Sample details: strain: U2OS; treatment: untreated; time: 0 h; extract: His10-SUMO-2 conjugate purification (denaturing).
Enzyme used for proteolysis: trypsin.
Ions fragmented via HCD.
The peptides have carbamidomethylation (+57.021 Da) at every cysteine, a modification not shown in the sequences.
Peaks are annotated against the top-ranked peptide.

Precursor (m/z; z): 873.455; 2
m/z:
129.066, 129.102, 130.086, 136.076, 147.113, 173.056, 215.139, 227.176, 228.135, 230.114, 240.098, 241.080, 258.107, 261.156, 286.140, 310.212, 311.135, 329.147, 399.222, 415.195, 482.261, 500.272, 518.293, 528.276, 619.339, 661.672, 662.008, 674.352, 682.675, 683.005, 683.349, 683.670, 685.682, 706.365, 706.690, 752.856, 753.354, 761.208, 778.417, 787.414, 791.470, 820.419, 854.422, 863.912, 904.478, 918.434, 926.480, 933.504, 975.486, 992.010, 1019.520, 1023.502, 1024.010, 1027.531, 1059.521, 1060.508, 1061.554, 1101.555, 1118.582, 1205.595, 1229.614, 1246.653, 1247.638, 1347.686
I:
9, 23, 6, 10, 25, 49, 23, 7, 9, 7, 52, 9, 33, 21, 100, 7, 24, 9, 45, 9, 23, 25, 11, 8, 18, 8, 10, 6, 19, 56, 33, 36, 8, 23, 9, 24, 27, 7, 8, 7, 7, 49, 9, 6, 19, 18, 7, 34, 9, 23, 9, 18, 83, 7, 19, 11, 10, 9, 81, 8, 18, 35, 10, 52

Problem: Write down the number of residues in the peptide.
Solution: It has 16 residues.

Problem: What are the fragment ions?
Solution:
| m/z | ion |
|---|---|
| 129.102 | y1-H2O |
| 130.086 | y1-NH3 |
| 147.113 | y1 |
| 173.056 | b1 |
| 215.139 | LT internal |
| 227.176 | IL internal |
| 228.135 | IN internal |
| 230.114 | TQ internal |
| 261.156 | y2 |
| 286.140 | b2 |
| 399.222 | b3 |
| 415.195 | TQGQ internal |
| 482.261 | b4-H2O |
| 500.272 | b4 |
| 518.293 | y5 |
| 619.339 | y6 |
| 674.352 | y13++ |
| 706.365 | y7 |
| 778.417 | y15-H2O++ |
| 820.419 | y8 |
| 926.480 | b8 |
| 933.504 | y9 |
| 1023.502 | b9-NH3 |
| 1061.554 | y10 |
| 1101.555 | y11-NH3 |
| 1118.582 | y11 |
| 1229.614 | y12-NH3 |
| 1246.653 | y12 |
| 1347.686 | y13 |

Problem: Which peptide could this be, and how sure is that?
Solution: (+43.01)-EILTQGQINSTSGLNK, probability 99%

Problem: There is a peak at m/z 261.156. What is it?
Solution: m/z 261.156 is labelled y2, which refers to the last 2 residues (NK), charge 1+.

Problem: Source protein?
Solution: Lysine-specific demethylase 9 (RSBN1, Q5VWQ0), residues 291 to 306.